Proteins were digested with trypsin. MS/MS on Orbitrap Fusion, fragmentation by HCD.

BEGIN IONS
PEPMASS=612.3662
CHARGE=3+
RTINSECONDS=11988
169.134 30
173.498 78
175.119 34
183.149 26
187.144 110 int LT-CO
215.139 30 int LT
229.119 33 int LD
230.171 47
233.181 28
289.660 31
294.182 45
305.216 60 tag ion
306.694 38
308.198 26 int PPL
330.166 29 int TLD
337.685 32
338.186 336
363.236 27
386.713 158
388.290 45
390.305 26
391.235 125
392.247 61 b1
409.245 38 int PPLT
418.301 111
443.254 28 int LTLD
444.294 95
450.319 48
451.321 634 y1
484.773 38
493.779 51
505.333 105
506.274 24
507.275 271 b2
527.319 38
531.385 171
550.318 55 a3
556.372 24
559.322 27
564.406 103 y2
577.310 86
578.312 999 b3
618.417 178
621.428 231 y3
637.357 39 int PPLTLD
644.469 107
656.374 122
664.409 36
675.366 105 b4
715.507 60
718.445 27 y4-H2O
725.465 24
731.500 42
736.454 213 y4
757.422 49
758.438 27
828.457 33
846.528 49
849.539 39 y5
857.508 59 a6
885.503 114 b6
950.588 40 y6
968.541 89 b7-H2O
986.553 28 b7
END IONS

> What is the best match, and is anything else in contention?
[+304.2071]-SDAPPLTLDGIK[+304.2071]
Confidence: 0.99

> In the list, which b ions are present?
b1, b2, b3, b4, b6 and b7.